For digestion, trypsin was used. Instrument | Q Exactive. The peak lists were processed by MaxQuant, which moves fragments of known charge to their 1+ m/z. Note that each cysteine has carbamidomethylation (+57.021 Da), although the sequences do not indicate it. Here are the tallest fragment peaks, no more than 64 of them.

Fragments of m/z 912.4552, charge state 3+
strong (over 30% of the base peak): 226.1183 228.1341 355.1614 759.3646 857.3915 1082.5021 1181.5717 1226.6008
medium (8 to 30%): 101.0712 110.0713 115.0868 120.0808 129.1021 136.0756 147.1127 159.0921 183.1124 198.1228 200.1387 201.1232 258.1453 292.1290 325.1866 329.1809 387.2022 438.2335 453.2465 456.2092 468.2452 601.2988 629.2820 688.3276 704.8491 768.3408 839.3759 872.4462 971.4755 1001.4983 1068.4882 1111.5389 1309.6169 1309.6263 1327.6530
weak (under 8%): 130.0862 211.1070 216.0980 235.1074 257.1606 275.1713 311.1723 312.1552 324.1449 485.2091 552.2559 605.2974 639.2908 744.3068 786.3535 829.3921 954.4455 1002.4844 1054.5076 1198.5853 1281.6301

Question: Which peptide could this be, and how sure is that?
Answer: LDWHSFAPQVQVTPQEIASYYQK, 0.99

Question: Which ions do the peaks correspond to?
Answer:
m/z 101.07: imm Q
m/z 110.07: imm H
m/z 120.08: imm F
m/z 129.10: y1-H2O
m/z 130.09: y1-NH3
m/z 136.08: imm Y
m/z 147.11: y1
m/z 159.09: imm W
m/z 198.12: internal PQ-CO
m/z 200.14: internal QV-CO
m/z 201.12: a2
m/z 211.11: b2-H2O
m/z 226.12: internal PQ
m/z 228.13: internal QV
m/z 235.11: internal SF
m/z 257.16: y2-H2O
m/z 258.15: y2-NH3
m/z 275.17: y2
m/z 292.13: internal YQ
m/z 311.17: internal QVT-H2O
m/z 324.14: internal WH
m/z 325.19: internal PQV
m/z 329.18: internal QVT
m/z 355.16: internal PQE
m/z 387.20: a3
m/z 438.23: y3
m/z 453.25: internal PQVQ
m/z 456.21: internal TPQE
m/z 468.25: internal PQEI
m/z 552.26: b4
m/z 601.30: y4
m/z 605.30: y10-NH3++
m/z 639.29: b5
m/z 688.33: y5
m/z 704.85: b12++
m/z 759.36: y6
m/z 768.34: b6-H2O
m/z 786.35: b6
m/z 829.39: a7
m/z 839.38: b7-H2O
m/z 857.39: b7
m/z 872.45: y7
m/z 954.45: b8
m/z 1001.50: y8
m/z 1054.51: a9
m/z 1082.50: b9
m/z 1111.54: y9-H2O
m/z 1181.57: b10
m/z 1226.60: y10
m/z 1281.63: a11
m/z 1309.63: b11
m/z 1327.65: y11

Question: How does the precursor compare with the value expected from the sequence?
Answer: The theoretical value, m/z 912.4536, yields a relative error of +1.7 ppm.

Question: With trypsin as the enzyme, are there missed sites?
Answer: No missed cleavages.

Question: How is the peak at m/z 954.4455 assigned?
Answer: m/z 954.4455 is b8: the first 8 residues (LDWHSFAP), charge 1+.